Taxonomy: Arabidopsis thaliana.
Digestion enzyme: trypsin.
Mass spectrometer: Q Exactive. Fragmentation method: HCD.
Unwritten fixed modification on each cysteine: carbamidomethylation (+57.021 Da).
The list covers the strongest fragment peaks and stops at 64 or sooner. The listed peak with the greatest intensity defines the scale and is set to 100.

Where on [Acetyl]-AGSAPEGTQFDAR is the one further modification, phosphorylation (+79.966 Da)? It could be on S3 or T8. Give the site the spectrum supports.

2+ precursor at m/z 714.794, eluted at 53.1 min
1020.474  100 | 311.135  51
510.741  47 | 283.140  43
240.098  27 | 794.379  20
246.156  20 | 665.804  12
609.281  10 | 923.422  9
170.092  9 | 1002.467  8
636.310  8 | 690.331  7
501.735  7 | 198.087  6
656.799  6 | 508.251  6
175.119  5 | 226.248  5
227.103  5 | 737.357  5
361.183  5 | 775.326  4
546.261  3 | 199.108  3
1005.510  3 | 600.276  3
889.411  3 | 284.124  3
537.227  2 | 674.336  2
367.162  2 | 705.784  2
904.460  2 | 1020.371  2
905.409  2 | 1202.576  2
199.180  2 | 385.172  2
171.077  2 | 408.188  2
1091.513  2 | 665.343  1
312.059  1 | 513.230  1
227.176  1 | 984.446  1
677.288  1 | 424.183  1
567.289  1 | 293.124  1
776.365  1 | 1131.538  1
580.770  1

Result: site S3, [Acetyl]-AGS[Phospho]APEGTQFDAR. With the modification on S3 there is a fit to y9 2+ at 510.741, y7 at 794.379 and y9 at 1020.474; with it on T8 there is not.

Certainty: 99%
Peak assignments: 171.08 (b2); 175.12 (y1); 199.11 (internal-PE-CO); 227.10 (internal-PE); 240.10 (b3-H3PO4); 246.16 (y2); 284.12 (internal-PEG); 311.14 (b4-H3PO4); 361.18 (y3); 385.17 (internal-PEGT); 408.19 (b5-H3PO4); 501.74 (y9-H2O 2+); 508.25 (y4); 510.74 (y9 2+); 513.23 (internal-PEGTQ); 537.23 (b6-H3PO4); 546.26 (y10 2+); 580.77 (y11-H3PO4 2+); 609.28 (y12-H3PO4 2+); 636.31 (y5); 665.80 (precursor-H3PO4 2+); 705.78 (precursor-H2O 2+); 737.36 (y6); 776.37 (y7-H2O); 794.38 (y7); 905.41 (y8-H2O); 923.42 (y8); 1002.47 (y9-H2O); 1020.47 (y9); 1091.51 (y10)